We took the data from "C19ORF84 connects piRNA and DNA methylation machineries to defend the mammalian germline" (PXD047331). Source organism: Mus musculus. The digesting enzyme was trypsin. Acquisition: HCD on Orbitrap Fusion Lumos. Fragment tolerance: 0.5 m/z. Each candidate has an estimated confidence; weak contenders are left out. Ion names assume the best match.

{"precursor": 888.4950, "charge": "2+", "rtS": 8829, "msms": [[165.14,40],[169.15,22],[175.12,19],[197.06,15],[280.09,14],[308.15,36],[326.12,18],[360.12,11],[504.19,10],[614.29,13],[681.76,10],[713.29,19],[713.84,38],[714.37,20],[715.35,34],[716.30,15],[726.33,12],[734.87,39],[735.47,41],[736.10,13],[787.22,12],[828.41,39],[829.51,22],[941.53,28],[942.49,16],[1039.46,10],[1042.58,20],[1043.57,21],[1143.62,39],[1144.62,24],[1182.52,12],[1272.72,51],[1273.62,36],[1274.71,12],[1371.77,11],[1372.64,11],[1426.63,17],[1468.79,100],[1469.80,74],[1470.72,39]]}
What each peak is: {"175.12": "y1", "280.09": "a2", "308.15": "b2", "504.19": "b4", "614.29": "y5", "715.35": "y6", "734.87": "y13(2+)", "828.41": "y7", "829.51": "y7 13C", "941.53": "y8", "942.49": "y8 13C", "1042.58": "y9", "1043.57": "b9-H2O", "1143.62": "y10", "1144.62": "y10 13C", "1272.72": "y11", "1273.62": "y11 13C", "1371.77": "y12", "1372.64": "y12 13C", "1468.79": "y13", "1469.80": "y13 13C"}
Peptide matches:
1) FC[Carbamidomethyl]PVETTLLTNVLLR (very likely, 90%)
Modifications: carbamidomethylation on C2; Molecular formula: C80H134N20O23S; Monoisotopic mass: 1774.9651 Da; Mass error: +5.8 ppm; Backbone bonds with an ion: 10 of 14; From protein: Lipoyl amidotransferase LIPT1, mitochondrial (Lipt1, Q8VCM4); Species: Mus musculus; Precursor neutral mass: 1774.975 Da